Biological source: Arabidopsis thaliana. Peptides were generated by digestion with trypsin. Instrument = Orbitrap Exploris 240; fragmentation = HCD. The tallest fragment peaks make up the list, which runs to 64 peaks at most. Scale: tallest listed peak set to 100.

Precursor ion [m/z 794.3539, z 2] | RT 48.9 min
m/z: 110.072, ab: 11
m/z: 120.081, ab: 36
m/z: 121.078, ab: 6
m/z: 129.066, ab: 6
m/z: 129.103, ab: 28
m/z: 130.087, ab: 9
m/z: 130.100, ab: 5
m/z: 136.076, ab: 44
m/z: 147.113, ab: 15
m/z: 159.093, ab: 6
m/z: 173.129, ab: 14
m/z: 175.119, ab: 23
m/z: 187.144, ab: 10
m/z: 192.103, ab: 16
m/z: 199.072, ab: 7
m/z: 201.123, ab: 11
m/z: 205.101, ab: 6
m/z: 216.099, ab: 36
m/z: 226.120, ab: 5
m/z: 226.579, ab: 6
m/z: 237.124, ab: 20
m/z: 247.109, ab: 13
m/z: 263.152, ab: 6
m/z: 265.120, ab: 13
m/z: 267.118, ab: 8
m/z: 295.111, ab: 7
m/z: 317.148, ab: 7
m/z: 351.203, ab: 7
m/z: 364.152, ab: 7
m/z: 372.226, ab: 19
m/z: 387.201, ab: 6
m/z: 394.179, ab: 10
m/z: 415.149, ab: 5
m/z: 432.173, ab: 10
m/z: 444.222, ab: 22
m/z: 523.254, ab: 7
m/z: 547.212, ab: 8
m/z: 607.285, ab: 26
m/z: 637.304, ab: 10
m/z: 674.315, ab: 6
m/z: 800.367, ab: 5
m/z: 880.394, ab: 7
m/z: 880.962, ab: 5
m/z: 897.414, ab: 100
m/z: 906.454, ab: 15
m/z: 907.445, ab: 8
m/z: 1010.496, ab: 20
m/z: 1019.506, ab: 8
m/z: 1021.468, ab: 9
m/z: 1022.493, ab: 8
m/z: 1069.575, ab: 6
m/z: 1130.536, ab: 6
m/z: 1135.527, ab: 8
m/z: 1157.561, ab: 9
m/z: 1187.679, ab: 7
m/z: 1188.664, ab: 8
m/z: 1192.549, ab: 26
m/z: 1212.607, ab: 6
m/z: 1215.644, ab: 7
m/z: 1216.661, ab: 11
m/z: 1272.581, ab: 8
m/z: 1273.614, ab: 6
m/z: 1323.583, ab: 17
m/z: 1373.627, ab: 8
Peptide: YTMGNDLWYGPDR (99%)
Molecular formula: C71H98N18O22S
Monoisotopic mass: 1586.6824 Da
Explained intensity: 30%
Cleavages seen: 9 of 12
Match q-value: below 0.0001
Taxon: Arabidopsis thaliana
Measured neutral mass: 1586.693 Da
Order taken from the database: Y1-T2, L7-W8, P11-D12
Marked peaks: imm Y 136.08 | imm W 159.09 | y1+ 175.12 | a2+ 237.12 | b2-H2O+ 247.11 | b2+ 265.12 | y3+ 387.20 | y4+ 444.22 | y5+ 607.29 | y7+ 906.45 | y8+ 1021.47 | y9+ 1135.53 | y10+ 1192.55 | y11+ 1323.58
Likely also present: TNTDFLPYNGDGFK, charge 2, m/z 794.88; its peaks: y1+ 147.11 | b2+ 216.10 | b3+ 317.15 | y3+ 351.20 | b4+ 432.17 | y5+ 523.25 | y7+ 800.37 | y8+ 897.41 | y9+ 1010.50 | y10+ 1157.56